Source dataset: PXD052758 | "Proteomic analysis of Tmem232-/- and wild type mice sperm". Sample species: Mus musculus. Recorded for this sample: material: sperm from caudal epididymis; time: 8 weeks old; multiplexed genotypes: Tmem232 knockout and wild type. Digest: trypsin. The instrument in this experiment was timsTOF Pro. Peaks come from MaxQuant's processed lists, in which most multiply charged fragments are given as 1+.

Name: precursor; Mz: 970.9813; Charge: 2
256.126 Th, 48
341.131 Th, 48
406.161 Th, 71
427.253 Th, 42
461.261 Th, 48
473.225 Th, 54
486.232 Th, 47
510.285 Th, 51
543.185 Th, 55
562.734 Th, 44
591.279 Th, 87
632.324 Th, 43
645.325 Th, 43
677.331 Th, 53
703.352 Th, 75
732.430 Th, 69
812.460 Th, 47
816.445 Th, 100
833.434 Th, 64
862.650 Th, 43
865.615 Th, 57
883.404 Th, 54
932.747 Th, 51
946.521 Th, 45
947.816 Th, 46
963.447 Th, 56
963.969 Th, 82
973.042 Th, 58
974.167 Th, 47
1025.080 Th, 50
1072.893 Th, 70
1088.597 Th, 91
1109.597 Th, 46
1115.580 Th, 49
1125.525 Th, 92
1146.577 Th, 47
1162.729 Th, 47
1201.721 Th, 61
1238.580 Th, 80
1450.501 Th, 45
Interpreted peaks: y9+ (1125.53); y10+ +L (1238.58); b6+ (703.35); b7+ +L (816.45)
Putative peptide: ALFEEILEEYNEVNTK (possible)
Observed mass: 1939.948 Da